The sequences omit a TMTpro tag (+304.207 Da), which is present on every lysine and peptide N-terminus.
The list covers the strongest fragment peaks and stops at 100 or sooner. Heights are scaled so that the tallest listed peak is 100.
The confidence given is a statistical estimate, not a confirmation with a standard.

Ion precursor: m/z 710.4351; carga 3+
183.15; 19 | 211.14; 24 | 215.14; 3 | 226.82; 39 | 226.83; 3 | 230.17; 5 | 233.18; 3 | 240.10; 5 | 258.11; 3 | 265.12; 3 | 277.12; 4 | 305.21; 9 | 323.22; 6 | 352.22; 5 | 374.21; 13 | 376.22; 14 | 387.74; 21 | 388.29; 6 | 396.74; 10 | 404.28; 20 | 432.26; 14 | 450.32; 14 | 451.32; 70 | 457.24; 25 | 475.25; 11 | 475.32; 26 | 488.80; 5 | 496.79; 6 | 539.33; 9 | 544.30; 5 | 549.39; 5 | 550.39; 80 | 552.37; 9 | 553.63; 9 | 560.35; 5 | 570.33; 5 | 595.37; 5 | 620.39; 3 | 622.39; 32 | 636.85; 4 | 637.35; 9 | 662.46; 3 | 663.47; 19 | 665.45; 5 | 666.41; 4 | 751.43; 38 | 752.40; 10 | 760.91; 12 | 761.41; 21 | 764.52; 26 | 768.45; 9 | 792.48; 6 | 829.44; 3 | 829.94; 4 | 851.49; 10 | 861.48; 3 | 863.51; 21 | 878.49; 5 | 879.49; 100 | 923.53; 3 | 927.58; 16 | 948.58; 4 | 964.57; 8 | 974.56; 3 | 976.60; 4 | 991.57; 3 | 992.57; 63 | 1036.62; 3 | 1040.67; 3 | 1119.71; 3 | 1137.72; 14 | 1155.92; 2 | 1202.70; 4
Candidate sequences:
- VAFEQIPLYTLVK: 0.50
- VAFEQLPLYTLVK: 0.50
These differ only by I and L, which have the same mass.
What each peak is (first sequence): int. IP-CO at 183.15, int. IP at 211.14, int. TL at 215.14, int. EQ-H2O at 240.10, int. EQ at 258.11, int. YT at 265.12, int. FE at 277.12, whole tag at 305.21, int. PLY at 374.21, b1 at 404.28, y1 at 451.32, int. PLYT at 475.25, b2 at 475.32, y2 at 550.39, y7-H2O^2 at 560.35, b3 at 622.39, y3 at 663.47, b4 at 751.43, y4 at 764.52, a5 at 851.49, b5-H2O at 861.48, y12^2 at 863.51, b5 at 879.49, y5 at 927.58, a6 at 964.57, b6-H2O at 974.56, b6 at 992.57, y6 at 1040.67, y7-H2O at 1119.71, y7 at 1137.72, b8 at 1202.70

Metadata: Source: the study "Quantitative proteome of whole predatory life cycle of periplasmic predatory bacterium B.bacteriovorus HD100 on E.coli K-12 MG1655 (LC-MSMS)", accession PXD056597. The sample was prepared from Bdellovibrio bacteriovorus HD100. Experimental condition: strain: HD100 and K-12 MG1655; material: cell pellet; genotype: wild type; medium: Ca/HEPES buffer. Proteins were proteolysed with trypsin. The instrument used was Orbitrap Fusion Lumos.